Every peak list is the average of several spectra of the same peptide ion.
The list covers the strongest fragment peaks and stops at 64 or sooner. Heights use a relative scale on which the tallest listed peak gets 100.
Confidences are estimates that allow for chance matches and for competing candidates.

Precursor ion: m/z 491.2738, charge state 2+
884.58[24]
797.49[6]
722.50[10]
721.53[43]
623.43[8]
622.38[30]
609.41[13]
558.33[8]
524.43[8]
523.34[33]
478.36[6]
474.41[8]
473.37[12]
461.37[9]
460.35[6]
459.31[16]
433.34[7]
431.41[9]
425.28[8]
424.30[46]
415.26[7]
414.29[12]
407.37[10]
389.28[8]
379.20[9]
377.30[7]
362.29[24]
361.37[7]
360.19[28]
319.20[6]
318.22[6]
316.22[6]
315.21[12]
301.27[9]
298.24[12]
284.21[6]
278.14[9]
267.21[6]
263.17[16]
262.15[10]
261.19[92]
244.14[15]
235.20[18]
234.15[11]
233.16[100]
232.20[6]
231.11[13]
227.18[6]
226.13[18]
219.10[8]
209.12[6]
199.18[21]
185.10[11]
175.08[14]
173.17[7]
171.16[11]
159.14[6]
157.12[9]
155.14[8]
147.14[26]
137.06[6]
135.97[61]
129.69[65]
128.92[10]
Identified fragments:
- y1 +K, 147.14
- y3 +YN, 424.30
- y4 +V, 523.34
- y5 +V, 622.38
- y6 +V, 721.53
- y7 +Y, 884.58
- b3 +PYV, 360.19
- b4 +V, 459.31
- b5 +V, 558.33
- a2, 233.16
- y2-NH3 or b2-NH3, 244.14
- y2 or b2, 261.19
- Imm-Y, 135.97
- y3 iso1, 425.28
- b4 iso1, 460.35
- y4 iso1, 524.43
- y5 iso1, 623.43
- y6 iso1, 722.50
Match: PYVVVYNK, almost certain
Theoretical neutral mass: 980.5331 Da
Cleavages seen: 6 of 7

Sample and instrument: Sample organism: Zea mays. Fragmentation technique: HCD. Low-resolution MS/MS; allow 0.5 m/z on fragment masses.